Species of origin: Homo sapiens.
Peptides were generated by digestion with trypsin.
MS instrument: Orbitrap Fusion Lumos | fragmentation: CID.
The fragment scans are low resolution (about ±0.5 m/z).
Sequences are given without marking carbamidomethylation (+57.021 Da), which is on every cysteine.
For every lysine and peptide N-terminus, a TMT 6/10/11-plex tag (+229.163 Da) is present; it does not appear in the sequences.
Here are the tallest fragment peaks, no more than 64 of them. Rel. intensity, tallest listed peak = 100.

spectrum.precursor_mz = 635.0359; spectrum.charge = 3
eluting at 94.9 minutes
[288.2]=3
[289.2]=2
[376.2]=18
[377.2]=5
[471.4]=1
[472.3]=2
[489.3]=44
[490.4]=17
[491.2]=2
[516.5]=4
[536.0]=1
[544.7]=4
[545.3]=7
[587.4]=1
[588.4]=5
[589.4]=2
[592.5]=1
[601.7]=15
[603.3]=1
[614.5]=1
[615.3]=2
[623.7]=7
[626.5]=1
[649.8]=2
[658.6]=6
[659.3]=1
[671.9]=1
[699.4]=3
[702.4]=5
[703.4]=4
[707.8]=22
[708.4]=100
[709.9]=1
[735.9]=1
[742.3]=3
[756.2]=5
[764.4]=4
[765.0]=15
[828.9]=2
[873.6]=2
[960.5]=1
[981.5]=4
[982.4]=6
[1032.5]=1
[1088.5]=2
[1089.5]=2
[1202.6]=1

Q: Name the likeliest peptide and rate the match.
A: EDLSGTQAGLNVIK
Confidence in the match: 99%
Runners-up: nothing close

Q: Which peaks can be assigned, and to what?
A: 376.2: y1; 489.3: y2; 588.4: y3; 702.4: y4; 960.5: b7; 516.5: b8(2+); 544.7: b9(2+); 601.7: b10(2+); 707.8: b12(2+); 377.2: y1 isotope; 490.4: y2 isotope; 589.4: y3 isotope